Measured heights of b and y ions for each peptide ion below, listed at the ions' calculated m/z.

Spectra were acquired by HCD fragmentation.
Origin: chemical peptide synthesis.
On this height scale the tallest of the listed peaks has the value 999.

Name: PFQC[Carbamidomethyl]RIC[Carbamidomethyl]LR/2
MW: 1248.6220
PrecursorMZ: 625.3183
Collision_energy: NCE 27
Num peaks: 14
175.119 999 y1
245.128 373 b2
288.203 107 y2
373.187 200 b3
448.234 93 y3
481.720 146 b7++
503.258 160 y7++
538.262 146 b8++
561.318 160 y4
576.792 133 y8++
689.319 186 b5
802.403 107 b6
962.434 107 b7
1075.518 506 b8

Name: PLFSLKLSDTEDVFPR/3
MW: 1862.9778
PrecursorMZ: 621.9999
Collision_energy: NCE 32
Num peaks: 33
175.119 80 y1
211.144 709 b2
272.172 260 y2
358.213 130 b3
400.257 10 b7++
419.240 360 y3
443.773 10 b8++
445.245 80 b4
501.287 60 b9++
518.309 559 y4
551.811 10 b10++
558.329 60 b5
616.332 50 b11++
633.336 589 y5
653.836 410 y11++
673.846 90 b12++
686.424 50 b6
710.378 180 y12++
753.894 280 y13++
762.378 280 y6
799.508 40 b7
827.428 999 y14++
863.426 440 y7
883.970 430 y15++
886.540 40 b8
978.453 320 y8
1001.567 50 b9
1065.485 999 y9
1102.614 30 b10
1178.569 839 y10
1306.664 180 y11
1346.684 50 b12
1506.780 10 y13

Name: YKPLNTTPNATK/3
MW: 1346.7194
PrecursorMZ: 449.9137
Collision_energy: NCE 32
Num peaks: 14
147.113 100 y1
248.160 80 y2
265.650 150 y5++
292.166 90 b2
316.174 20 y6++
319.198 130 y3
433.241 120 y4
530.293 999 y5
592.835 20 y11++
616.345 20 b5
631.341 80 y6
717.393 40 b6
732.389 50 y7
846.432 30 y8